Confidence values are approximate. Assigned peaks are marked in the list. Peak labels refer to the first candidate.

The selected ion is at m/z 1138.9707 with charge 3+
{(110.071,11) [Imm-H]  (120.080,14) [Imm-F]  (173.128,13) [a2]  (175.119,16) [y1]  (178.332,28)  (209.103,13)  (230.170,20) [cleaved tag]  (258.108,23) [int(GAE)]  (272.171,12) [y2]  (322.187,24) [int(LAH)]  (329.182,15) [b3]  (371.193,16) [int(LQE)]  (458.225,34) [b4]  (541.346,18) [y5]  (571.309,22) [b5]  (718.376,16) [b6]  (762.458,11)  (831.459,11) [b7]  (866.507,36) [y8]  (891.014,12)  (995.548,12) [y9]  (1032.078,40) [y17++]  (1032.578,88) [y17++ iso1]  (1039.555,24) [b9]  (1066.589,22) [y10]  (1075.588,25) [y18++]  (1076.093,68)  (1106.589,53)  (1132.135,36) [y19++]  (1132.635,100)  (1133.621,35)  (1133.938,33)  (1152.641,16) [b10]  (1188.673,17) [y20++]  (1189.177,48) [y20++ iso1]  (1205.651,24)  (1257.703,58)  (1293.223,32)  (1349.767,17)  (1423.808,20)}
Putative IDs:
1. SLQELFLAHILSPWGAEVK[TMT6plex]AEPVEVVAPR (99%)
Modifications: a TMT 6/10/11-plex tag on K19
Formula: C156[13C]4H253N38[15N]O43
Precursor mass error: -0.3 ppm
Bond coverage: 15 of 28
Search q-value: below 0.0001
Source protein: Poly [ADP-ribose] polymerase 1 (PARP1, P09874)
Residues: 468-496
Species: Homo sapiens

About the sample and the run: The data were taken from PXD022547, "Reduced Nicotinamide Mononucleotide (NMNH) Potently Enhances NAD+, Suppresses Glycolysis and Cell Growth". The sample derives from Homo sapiens. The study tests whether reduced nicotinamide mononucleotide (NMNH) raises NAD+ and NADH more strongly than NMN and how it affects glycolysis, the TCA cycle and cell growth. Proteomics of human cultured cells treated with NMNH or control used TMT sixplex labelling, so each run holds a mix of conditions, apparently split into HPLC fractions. Conditions of this sample: material: cultured cells. The enzyme used for digestion was trypsin. Mass spectrometer: Orbitrap Fusion Lumos. Fragmentation method: HCD.